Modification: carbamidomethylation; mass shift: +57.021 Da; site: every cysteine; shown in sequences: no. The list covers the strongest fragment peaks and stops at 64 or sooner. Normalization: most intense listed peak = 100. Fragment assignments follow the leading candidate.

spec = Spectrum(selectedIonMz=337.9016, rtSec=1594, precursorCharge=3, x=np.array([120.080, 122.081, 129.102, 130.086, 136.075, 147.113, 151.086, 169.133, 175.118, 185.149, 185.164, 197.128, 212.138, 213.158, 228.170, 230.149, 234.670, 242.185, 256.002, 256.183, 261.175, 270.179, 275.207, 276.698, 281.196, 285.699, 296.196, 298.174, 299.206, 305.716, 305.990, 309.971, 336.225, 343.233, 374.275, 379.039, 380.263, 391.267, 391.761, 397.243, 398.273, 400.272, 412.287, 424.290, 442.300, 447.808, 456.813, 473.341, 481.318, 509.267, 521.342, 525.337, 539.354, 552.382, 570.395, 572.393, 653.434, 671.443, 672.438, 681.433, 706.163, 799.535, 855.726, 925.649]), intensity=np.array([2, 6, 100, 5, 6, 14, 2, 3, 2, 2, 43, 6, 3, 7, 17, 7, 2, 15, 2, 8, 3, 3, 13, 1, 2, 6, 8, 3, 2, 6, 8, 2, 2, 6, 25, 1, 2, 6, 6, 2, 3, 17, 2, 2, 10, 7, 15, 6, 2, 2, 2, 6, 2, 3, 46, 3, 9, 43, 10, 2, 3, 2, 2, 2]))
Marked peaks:
| m/z | ion |
|---|---|
| 147.113 | y1 |
| 275.207 | y2 |
| 374.275 | y3 |
| 473.341 | y4 |
| 570.395 | y5 |
| 285.699 | y5^2 |
| 671.443 | y6 |
| 336.225 | y6^2 |
| 799.535 | y7 |
| 400.272 | y7^2 |
| 456.813 | y8^2 |
| 213.158 | b2 |
| 442.300 | b4 |
| 539.354 | b5 |
| 270.179 | b5^2 |
| 129.102 | y1-H2O |
| 130.086 | y1-NH3 |
| 653.434 | y6-H2O |
| 391.267 | y7-H2O^2 |
| 391.761 | y7-NH3^2 |
| 447.808 | y8-H2O^2 |
| 424.290 | b4-H2O |
| 521.342 | b5-H2O |
| 261.175 | b5-H2O^2 |
| 185.164 | a2 |
| 169.133 | int(PV-CO) |
| 197.128 | int(PV) |
| 212.138 | int(KT-H2O) |
| 228.170 | int(VK) |
| 230.149 | int(KT) |
| 242.185 | int(IK) |
| 296.196 | int(PVV) |
| 298.174 | int(TPV) |
| 343.233 | int(IKT) |
| 397.243 | int(TPVV) |
Peptide matches:
#1 VIKTPVVKK	99%
Protein match: ATPase MORC2 (MORC2, Q9Y6X9); Position in protein: 714-722; Taxon: Homo sapiens; Measured neutral mass: 1010.683 Da; Residues the ladder does not order: none

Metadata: Species: Homo sapiens. The digestion used trypsin. Fragmentation | HCD.